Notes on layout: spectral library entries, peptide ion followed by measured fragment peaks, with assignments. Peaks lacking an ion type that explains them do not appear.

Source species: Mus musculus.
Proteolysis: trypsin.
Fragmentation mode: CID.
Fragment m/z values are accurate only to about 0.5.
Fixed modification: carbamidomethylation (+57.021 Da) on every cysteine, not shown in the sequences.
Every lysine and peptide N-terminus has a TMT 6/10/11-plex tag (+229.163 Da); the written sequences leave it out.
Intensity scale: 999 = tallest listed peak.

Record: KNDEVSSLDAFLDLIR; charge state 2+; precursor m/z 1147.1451
401.29 186 y3
587.47 64 b1
701.49 52 b2
723.87 68 b9(2+)
816.49 544 b3
817.51 166 b3 13C
847.47 999 y7
848.52 336 y7 13C
945.47 94 b4
962.46 56 y8
1003.77 115 b14(2+)
1044.53 81 b5
1045.64 46 b5 13C
1059.96 84 b15(2+)
1138.31 479 p-H2O(2+)
1249.59 78 y11
1250.63 48 y11 13C
1348.65 105 y12
1349.70 70 y12 13C
1428.62 65 b9-H2O
1429.64 80 b9-NH3
1446.74 577 b9
1447.68 416 b9 13C
1477.68 325 y13
1478.71 217 y13 13C
1706.84 80 y15
1875.84 44 b13-NH3
1892.86 243 b13
1893.89 156 b13 13C
Estimated confidence: secure